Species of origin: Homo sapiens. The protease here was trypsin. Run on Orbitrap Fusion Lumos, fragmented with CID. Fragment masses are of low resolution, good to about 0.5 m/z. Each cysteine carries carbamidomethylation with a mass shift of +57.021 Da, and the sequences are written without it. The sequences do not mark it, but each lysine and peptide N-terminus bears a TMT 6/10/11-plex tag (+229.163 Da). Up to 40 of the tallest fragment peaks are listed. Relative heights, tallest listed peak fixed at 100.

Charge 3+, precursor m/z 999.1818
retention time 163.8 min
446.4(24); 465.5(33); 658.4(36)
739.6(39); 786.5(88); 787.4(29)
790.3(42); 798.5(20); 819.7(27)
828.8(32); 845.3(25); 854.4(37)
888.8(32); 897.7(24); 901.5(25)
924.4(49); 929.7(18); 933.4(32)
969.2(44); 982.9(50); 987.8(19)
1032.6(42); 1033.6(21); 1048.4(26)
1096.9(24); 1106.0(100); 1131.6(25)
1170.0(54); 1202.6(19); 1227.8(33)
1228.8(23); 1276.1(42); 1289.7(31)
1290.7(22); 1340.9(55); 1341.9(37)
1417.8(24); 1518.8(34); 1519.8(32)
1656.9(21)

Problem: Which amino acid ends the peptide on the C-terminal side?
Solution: Arginine, i.e. R.

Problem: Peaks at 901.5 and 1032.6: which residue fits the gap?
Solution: The peaks are 131.1 apart, matching methionine (M) with residue mass 131.0.

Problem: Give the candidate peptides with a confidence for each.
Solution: IQVNNMAQVLHTQSAVMDGAPDSALR
How sure: 0.99

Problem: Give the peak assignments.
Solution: 446.4 -> y4 | 465.5 -> b6(2+) | 658.4 -> y6 | 739.6 -> b11(2+) | 786.5 -> y8 | 787.4 -> y8 iso1 | 790.3 -> b12(2+) | 798.5 -> b5 | 819.7 -> y16-H2O(2+) | 828.8 -> y16(2+) | 845.3 -> b13-H2O(2+) | 854.4 -> b13(2+) | 897.7 -> b14(2+) | 901.5 -> y9 | 929.7 -> b6 | 933.4 -> b15(2+) | 982.9 -> b16(2+) | 1032.6 -> y10 | 1033.6 -> y10 iso1 | 1048.4 -> b17(2+) | 1096.9 -> b18-H2O(2+) | 1106.0 -> b18(2+) | 1131.6 -> y11 | 1170.0 -> b20(2+) | 1202.6 -> y12 | 1227.8 -> b9 | 1228.8 -> b9 iso1 | 1276.1 -> b22(2+) | 1289.7 -> y13 | 1290.7 -> y13 iso1 | 1340.9 -> b10 | 1341.9 -> b10 iso1 | 1417.8 -> y14 | 1518.8 -> y15 | 1519.8 -> y15 iso1

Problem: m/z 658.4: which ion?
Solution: m/z: 658.4 | Ion: y6 | Description: the last 6 residues (PDSALR), charge 1+